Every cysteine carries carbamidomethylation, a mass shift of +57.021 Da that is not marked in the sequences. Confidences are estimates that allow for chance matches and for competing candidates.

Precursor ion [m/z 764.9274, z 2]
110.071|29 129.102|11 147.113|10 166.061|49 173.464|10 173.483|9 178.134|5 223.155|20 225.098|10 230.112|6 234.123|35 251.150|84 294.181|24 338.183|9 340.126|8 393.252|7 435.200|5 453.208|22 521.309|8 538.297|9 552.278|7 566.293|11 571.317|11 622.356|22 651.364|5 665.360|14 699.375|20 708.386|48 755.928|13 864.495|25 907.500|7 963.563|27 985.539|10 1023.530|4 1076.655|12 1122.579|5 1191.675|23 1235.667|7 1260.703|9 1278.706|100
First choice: IHSDIVK(gg)TQVFK
Match confidence: 99%
PTMs: a diglycine remnant of ubiquitin on K7; Cleavages seen: 11 of 11; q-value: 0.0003; Protein: Glycogen phosphorylase, liver form (Pygl, Q9ET01)
Explained peaks: Imm-H = 110.071 | y1-H2O = 129.102 | y1 = 147.113 | a2 = 223.155 | int. HS = 225.098 | int. TQ = 230.112 | b2 = 251.150 | y2 = 294.181 | b3 = 338.183 | int. HSD = 340.126 | y3 = 393.252 | b4-H2O = 435.200 | b4 = 453.208 | y4 = 521.309 | a5 = 538.297 | b5 = 566.293 | int. VK(gg)TQ = 571.317 | y5 = 622.356 | b6 = 665.360 | y11-H2O^2+ = 699.375 | y11^2+ = 708.386 | precursor-H2O^2+ = 755.928 | y6 = 864.495 | b7 = 907.500 | y7 = 963.563 | y8 = 1076.655 | y9 = 1191.675 | b10 = 1235.667 | y10-H2O = 1260.703 | y10 = 1278.706

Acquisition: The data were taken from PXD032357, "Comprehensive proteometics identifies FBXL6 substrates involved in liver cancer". The sample derives from Mus musculus. Conditions of this sample: material: liver tissue; health: hepatocellular carcinoma. Cleavage enzyme: trypsin. Acquisition: HCD on Orbitrap Fusion.